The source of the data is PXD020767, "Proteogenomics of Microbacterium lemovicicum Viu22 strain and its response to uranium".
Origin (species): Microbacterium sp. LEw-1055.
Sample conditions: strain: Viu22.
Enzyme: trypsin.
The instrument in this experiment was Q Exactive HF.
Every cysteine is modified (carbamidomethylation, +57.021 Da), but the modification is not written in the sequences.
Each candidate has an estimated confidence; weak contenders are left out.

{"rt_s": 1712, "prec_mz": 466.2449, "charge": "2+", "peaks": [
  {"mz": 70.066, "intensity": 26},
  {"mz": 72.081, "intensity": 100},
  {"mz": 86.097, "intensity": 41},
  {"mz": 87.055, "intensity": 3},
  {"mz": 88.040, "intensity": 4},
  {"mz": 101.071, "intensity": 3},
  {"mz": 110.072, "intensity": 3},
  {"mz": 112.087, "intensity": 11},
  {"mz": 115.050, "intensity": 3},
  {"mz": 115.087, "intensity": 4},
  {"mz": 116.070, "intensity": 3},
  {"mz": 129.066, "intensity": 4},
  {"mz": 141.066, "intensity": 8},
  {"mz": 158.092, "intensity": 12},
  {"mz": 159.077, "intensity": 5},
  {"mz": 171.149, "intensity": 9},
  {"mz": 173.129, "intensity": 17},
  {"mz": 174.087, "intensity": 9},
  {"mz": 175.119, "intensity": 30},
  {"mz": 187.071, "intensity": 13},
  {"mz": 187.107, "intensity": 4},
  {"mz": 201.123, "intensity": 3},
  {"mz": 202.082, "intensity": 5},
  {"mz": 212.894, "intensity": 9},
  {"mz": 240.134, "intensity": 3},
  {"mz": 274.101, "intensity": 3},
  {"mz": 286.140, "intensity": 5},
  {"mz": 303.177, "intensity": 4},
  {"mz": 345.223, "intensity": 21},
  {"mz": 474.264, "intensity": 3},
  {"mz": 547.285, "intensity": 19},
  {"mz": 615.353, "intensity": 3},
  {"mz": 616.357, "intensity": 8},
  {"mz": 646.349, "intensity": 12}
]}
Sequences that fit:
#1 ADVVSDAVR - near certain, 99%
Intensity explained: 58%; Backbone bonds with an ion: 5 of 8; Measured neutral mass: 930.475 Da
Labelled peaks:
- 72.081: V immonium
- 175.119: y1
- 345.223: y3
- 547.285: y5
- 187.071: b2
- 646.349: y6
- 158.092: y1-NH3
- 112.087: R-NH3 immonium
- 286.140: b3
- 159.077: a2
- 187.107: int(VS)
- 88.040: D immonium
- 274.101: int(SDA)